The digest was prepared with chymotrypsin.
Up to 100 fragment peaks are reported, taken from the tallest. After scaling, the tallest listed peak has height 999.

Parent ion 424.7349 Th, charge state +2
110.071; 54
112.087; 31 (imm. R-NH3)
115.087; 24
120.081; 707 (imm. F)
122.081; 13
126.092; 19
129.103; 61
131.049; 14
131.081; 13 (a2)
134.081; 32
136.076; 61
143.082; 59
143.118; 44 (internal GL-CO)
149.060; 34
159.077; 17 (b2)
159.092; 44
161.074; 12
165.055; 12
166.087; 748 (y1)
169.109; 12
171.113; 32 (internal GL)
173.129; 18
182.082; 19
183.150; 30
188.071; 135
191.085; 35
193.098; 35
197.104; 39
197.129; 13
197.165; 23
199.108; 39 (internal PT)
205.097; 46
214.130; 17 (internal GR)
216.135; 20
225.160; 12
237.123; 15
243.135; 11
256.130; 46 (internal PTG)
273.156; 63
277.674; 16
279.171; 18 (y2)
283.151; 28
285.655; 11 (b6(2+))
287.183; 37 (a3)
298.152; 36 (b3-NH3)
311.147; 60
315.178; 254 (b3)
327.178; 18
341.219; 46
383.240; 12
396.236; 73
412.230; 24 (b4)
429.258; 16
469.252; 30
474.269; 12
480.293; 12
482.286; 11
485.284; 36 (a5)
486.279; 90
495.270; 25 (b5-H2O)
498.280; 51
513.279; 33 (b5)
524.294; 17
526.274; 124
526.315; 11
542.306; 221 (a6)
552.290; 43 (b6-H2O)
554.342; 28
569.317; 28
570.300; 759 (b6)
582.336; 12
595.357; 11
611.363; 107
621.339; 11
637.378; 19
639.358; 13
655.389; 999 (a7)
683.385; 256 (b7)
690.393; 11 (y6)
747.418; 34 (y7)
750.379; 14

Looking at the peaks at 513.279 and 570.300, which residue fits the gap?
For a gap of 57.021, the match is glycine (G), with residue mass 57.021.

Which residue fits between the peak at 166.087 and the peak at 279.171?
The difference is 113.084, which corresponds to leucine or isoleucine (L/I), residue mass 113.084.

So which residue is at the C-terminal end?
Phenylalanine [F].

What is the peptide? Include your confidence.
1. TGRPTGLF (confident)

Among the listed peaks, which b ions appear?
b2, b3, b4, b5, b6 and b7.